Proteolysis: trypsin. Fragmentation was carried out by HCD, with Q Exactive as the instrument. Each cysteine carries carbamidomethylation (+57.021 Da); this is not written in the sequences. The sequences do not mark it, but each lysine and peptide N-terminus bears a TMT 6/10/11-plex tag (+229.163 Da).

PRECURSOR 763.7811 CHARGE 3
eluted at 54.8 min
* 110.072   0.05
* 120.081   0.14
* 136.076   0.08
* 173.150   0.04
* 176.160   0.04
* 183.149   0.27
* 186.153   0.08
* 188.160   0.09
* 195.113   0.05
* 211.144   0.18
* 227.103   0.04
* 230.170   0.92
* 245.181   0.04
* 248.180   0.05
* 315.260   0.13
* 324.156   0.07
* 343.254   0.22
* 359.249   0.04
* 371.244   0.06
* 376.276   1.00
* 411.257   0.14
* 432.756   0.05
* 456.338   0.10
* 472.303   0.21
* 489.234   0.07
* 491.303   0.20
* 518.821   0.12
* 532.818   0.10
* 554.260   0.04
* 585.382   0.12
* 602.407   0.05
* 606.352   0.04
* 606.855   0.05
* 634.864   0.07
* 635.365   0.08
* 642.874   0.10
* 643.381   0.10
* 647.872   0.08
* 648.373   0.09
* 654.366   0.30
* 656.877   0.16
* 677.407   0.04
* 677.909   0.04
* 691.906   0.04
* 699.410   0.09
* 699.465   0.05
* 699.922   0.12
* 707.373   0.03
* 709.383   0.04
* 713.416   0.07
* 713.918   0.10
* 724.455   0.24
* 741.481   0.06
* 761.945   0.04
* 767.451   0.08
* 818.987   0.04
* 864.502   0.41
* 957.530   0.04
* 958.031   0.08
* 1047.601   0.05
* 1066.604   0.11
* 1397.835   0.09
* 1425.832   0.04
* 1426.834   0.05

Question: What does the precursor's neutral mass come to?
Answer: The m/z less the proton mass (1.00728), all multiplied by 3, is 2288.321 Da.

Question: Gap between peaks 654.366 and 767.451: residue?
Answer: A gap of 113.085 fits leucine or isoleucine (L/I), residue mass 113.084.

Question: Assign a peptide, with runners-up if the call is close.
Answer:
* LLERPPEFTLPLYN(deam)K (0.99)

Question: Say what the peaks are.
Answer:
immonium F 120.081
immonium Y 136.076
int. LP-CO 183.149
int. PP 195.113
int. LP 211.144
int. PE 227.103
cleaved tag 230.170
a1 315.260
int. PPE 324.156
b1 343.254
y1-NH3 359.249
b4^2+ 371.244
y1 376.276
b5-NH3^2+ 411.257
y5^2+ 432.756
b2 456.338
int. PLYN(deam) 489.234
y2 491.303
b7^2+ 532.818
b3 585.382
b8^2+ 606.352
b8^2+ 13C 606.855
b9-H2O^2+ 647.872
b9-H2O^2+ 13C 648.373
y3 654.366
b9^2+ 656.877
b10^2+ 713.416
b10^2+ 13C 713.918
b4-NH3 724.455
b4 741.481
b11^2+ 761.945
y4 767.451
y5 864.502
b14^2+ 957.530
b14^2+ 13C 958.031
b7-NH3 1047.601
a10 1397.835
b10 1425.832
b10 13C 1426.834

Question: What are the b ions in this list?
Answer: b1, b2, b3, b4, b7, b8, b9, b10, b11 and b14.

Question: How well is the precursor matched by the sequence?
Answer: The theoretical m/z is 763.7801, which gives an error of +1.3 ppm.

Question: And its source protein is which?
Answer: Titin (Ttn, A2ASS6), residues 33473 to 33487.